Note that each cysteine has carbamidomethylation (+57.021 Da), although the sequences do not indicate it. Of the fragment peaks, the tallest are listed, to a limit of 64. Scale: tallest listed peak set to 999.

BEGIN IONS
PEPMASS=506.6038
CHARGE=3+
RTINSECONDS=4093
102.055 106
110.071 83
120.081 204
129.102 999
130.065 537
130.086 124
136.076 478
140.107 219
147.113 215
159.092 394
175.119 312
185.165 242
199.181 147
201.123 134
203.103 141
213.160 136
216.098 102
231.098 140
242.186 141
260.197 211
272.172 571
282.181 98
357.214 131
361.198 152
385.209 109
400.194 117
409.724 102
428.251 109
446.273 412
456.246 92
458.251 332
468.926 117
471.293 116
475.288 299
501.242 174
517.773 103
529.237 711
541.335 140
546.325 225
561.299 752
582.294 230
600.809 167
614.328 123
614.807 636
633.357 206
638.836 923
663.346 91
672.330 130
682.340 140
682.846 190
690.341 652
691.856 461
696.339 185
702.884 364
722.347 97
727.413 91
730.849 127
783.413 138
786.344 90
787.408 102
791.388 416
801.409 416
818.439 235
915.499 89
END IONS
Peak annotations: E immonium 102.055, W immonium 159.092, y(1)+ 175.119, b(2)+ 242.186, b(3)+ 357.214, internal KDIA 428.251, y(3)+ 446.273, b(5)+ 541.335, y(4)+ 561.299, b(11)-H2O++ 663.346, y(5)-H2O+ 672.330, y(5)+ 690.341, b(6)+ 727.413, y(6)+ 791.388
Proposed peptide: IKDIAWTEDSK(prop)R 0.90
Error: +0.7 ppm
Intensity explained: 24%
Cleavages seen: 8 of 11
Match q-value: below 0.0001
Measured neutral mass: 1516.790 Da
Residues whose order the peaks leave open: I1-K2, I4-A5, S10-K11

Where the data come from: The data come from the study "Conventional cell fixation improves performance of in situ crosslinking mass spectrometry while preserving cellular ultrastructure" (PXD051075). The study's record names Escherichia coli and Homo sapiens. Protein digestion was performed with trypsin. Precursors were fragmented using HCD; instrument: Orbitrap Eclipse.